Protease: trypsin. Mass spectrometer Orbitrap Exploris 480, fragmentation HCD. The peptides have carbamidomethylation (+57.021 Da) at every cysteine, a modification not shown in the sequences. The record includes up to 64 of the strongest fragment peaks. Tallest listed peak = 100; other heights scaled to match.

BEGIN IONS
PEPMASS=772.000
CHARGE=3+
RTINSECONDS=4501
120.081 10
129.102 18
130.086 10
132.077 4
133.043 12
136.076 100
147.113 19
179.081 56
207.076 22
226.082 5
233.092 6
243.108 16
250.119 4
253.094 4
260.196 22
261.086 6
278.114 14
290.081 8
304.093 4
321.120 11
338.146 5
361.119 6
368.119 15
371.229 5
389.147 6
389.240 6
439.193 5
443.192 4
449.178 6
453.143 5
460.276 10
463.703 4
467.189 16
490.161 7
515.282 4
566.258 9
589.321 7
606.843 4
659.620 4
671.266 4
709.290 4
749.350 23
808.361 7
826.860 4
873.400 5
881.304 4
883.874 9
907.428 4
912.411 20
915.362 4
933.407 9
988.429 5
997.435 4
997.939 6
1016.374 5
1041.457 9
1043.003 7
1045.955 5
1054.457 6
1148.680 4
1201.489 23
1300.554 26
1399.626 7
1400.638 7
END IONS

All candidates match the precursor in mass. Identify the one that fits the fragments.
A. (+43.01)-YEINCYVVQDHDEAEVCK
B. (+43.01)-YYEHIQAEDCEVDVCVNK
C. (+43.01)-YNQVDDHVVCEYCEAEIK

(+43.01)-YNQVDDHVVCEYCEAEIK, candidate C. Match counts for b and y ions: 4 for A, 4 for B and 19 for C.

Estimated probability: 0.85
Fragment annotation: 147.11 (y1+), 260.20 (y2+), 389.24 (y3+), 460.28 (y4+), 589.32 (y5+), 749.35 (y6+), 912.41 (y7+), 1041.46 (y8+), 1201.49 (y9+), 1300.55 (y10+), 1399.63 (y11+), 883.87 (y14++), 933.41 (y15++), 997.44 (y16++), 1054.46 (y17++), 207.08 (b1+), 321.12 (b2+), 449.18 (b3+), 915.36 (b7+), 129.10 (y1-H2O+), 130.09 (y1-NH3+), 371.23 (y3-H2O+), 988.43 (y16-H2O++), 304.09 (b2-NH3+), 179.08 (a1+), 243.11 (internal NQ), 253.09 (internal DH), 290.08 (internal CE), 361.12 (internal CEA), 368.12 (internal DDH), 389.15 (internal VCE), 453.14 (internal CEY), 467.19 (internal VDDH), 490.16 (internal CEAE), 133.04 (C(cam) immonium), 136.08 (Y immonium), 997.94 (y16++ isotope), 1400.64 (y11+ isotope)